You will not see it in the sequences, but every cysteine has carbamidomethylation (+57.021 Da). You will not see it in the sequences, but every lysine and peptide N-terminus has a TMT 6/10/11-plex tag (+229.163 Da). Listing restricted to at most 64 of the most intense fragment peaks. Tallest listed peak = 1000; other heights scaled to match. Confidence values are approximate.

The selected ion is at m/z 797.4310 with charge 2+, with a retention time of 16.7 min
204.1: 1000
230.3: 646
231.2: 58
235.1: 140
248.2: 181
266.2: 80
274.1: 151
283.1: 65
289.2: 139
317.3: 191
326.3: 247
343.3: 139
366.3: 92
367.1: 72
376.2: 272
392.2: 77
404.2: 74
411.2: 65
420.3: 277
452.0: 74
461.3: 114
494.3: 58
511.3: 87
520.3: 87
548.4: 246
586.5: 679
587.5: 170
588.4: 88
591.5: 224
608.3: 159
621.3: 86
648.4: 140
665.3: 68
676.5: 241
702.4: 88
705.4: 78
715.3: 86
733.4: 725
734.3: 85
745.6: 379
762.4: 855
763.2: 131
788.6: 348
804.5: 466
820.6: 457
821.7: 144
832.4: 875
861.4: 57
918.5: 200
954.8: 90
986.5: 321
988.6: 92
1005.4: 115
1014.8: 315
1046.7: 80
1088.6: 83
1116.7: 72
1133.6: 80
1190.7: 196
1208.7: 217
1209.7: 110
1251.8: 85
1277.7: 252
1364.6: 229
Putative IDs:
1. SSGSQGVPGPPAPAR, probability 99%
PTMs: only the fixed ones
Elemental formula: C65[13C]4H113N20[15N]O22
Theoretical neutral mass: 1592.8474 Da
Matched intensity: 48%
Cleavages seen: 11 of 14
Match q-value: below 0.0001
From protein: PDZ domain-containing protein GIPC2 (Gipc2, Q9Z2H7)
Taxon: Mus musculus
Measured neutral mass: 1592.847 Da
Labelled peaks:
mz,ion
343.3,y3+
511.3,y5+
608.3,y6+
665.3,y7+
762.4,y8+
861.4,y9+
918.5,y10+
1046.7,y11+
1133.6,y12+
1190.7,y13+
1277.7,y14+
317.3,b1+
404.2,b2+
461.3,b3+
548.4,b4+
676.5,b5+
733.4,b6+
832.4,b7+
986.5,b9+
1251.8,b12+
326.3,y3-NH3+
494.3,y5-NH3+
1116.7,y12-NH3+
715.3,b6-H2O+
289.2,a1+
376.2,a2+
520.3,a4+
705.4,a6+
648.4,a5+ or y7-NH3+
788.6,precursor-H2O++
734.3,b6+ 13C

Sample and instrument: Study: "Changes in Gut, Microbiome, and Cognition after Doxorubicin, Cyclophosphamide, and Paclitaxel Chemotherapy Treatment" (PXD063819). Sample organism: Mus musculus. The protease used was trypsin. Instrument: Orbitrap Eclipse. Low-resolution MS/MS; allow 0.5 m/z on fragment masses.